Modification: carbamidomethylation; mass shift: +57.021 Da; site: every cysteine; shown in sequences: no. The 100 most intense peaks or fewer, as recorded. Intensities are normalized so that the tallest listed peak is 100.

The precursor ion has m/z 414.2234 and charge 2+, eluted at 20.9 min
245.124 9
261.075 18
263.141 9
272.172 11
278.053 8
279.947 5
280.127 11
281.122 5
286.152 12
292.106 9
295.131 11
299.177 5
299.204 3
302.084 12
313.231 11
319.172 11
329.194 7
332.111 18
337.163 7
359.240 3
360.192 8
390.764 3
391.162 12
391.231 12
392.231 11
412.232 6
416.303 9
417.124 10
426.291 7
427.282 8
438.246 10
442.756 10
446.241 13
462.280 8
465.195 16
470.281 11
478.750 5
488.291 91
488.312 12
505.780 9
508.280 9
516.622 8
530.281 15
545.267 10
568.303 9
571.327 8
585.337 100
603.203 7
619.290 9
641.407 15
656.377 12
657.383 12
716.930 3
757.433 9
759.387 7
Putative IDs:
- GNAPPPFK [0.99]
Formula: C39H58N10O10
Theoretical neutral mass: 826.4337 Da
Intensity explained: 32%
Backbone bonds with an ion: 4 of 7
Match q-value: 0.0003
Protein match: GT1-family glycosyltransferase (CCNA_00469, A0A0H3C3T2)
Protein positions: 219-226
Taxon: Caulobacter vibrioides
Precursor neutral mass: 826.432 Da
Ion assignments:
391.231: y3
488.291: y4
568.303: y5-NH3
585.337: y5
656.377: y6

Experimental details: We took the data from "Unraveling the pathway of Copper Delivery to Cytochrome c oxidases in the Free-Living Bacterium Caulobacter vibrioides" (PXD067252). The sample derives from Caulobacter vibrioides NA1000. Recorded for this sample: strain: NA1000; material: whole cells. The digesting enzyme was trypsin. Run on timsTOF Pro.